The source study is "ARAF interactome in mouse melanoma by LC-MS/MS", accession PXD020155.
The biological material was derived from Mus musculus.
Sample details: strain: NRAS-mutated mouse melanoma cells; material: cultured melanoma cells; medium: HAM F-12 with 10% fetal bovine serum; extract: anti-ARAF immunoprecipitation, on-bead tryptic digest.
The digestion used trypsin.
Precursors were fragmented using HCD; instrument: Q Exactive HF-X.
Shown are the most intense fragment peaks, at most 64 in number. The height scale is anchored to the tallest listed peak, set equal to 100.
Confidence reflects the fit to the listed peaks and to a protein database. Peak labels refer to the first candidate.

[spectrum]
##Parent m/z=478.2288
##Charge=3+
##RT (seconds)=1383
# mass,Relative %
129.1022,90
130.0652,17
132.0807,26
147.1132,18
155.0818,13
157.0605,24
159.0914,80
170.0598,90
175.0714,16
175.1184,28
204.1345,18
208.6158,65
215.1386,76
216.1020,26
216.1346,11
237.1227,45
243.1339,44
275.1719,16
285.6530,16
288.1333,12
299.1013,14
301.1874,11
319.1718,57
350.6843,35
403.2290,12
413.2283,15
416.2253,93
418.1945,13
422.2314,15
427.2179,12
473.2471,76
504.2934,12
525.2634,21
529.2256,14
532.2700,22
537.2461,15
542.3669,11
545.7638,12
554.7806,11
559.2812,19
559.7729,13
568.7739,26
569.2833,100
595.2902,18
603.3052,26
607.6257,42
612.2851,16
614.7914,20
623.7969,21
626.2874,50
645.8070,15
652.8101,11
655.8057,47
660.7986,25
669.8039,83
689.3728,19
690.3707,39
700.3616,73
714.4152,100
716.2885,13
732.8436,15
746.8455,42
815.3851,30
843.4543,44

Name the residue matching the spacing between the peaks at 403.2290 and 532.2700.
Observed 129.0410, residue mass 129.0426, matched to glutamate (E).

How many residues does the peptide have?
It contains 13 residues.

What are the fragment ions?
y1-H2O = 129.1022, y1 = 147.1132, immonium W = 159.0914, y2 = 204.1345, y3 = 275.1719, a2 = 288.1333, y7++ = 350.6843, y4 = 403.2290, y5 = 532.2700, y11++ = 559.2812, y6 = 603.3052, y12-H2O++ = 614.7914, y12++ = 623.7969, y7 = 700.3616, b6-NH3 = 716.2885, y8 = 815.3851

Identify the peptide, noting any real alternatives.
WESSKDPAEQAGK
Conf.: 99%
Probable second peptide in the scan: LEGDLKGPK, 2+, precursor 478.78. Ions: b2 = 243.1339, y3 = 301.1874, y5 = 542.3669, y7 = 714.4152, y8 = 843.4543